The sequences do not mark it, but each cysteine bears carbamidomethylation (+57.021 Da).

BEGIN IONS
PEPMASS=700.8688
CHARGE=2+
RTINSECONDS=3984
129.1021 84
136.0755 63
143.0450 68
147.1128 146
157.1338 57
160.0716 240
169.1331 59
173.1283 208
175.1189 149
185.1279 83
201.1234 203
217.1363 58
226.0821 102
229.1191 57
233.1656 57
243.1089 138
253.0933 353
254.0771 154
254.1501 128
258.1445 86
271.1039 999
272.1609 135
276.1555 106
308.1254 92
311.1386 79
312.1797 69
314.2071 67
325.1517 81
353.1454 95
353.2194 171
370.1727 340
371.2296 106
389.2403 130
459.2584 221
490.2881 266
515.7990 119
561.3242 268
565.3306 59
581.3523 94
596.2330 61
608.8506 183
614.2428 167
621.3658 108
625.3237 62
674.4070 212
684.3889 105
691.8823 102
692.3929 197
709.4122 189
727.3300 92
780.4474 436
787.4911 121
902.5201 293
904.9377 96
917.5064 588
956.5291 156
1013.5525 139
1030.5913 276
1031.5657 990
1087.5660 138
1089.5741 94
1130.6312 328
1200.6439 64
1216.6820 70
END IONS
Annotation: [(147.1128, "y1+"), (276.1555, "y2+"), (389.2403, "y3+"), (490.2881, "y4+"), (561.3242, "y5+"), (674.4070, "y6+"), (787.4911, "y7+"), (902.5201, "y8+"), (1031.5657, "y9+"), (1130.6312, "y10+"), (143.0450, "b1+"), (271.1039, "b2+"), (370.1727, "b3+"), (614.2428, "b5+"), (727.3300, "b6+"), (129.1021, "y1-H2O+"), (258.1445, "y2-H2O+"), (371.2296, "y3-H2O+"), (1013.5525, "y9-H2O+"), (253.0933, "b2-H2O+"), (254.0771, "b2-NH3+"), (353.1454, "b3-NH3+"), (596.2330, "b5-H2O+"), (243.1089, "a2+"), (157.1338, "int(LA-CO)"), (185.1279, "int(LA)"), (201.1234, "int(VE-CO)"), (229.1191, "int(VE)")]
Leading candidate: [+27.9949]-NQVEDLLATLEK (fairly confident, 85%)
Molecular formula: C60H101N15O23
Calculated mass: 1399.7195 Da
Error: +2.5 ppm
Matched intensity: 55%
Cleavages seen: 11 of 11
Protein: Nicastrin (NCSTN, Q92542)
Taxon: Homo sapiens
Order not fixed by the main ion series: none

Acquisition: Species sampled: Homo sapiens. Recorded for this sample: strain: HEK-293T; material: cells; genotype: Flag empty vector; treatment: anti-Flag immunoprecipitation; time: 48 h after transfection; extract: Flag M2-agarose pull-down, SDS-PAGE. Protein cleavage by trypsin. Tandem mass spectra were obtained on Orbitrap Fusion Lumos by means of HCD fragmentation.